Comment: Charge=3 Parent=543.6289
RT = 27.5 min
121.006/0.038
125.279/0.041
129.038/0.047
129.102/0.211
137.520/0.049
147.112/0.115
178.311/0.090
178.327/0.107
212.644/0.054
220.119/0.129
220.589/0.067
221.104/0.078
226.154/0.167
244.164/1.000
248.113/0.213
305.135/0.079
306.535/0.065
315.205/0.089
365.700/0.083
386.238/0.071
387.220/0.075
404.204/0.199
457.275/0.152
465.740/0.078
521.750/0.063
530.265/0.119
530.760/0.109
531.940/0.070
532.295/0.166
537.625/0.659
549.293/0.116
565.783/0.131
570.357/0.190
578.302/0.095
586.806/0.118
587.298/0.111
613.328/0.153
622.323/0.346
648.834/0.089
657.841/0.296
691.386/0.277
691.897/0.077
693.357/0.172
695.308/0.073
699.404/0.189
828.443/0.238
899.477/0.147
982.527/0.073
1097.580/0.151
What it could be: unidentified
Measured neutral mass: 1627.865 Da

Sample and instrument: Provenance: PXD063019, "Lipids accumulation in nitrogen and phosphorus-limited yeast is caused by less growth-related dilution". Species in the dataset: Yarrowia lipolytica and Rhodotorula toruloides. Recorded for this sample: strain: IFO0880; material: cells; method: label-free data-dependent acquisition, Orbitrap Fusion Lumos. Enzyme: trypsin. Note that fragmentation was by HCD.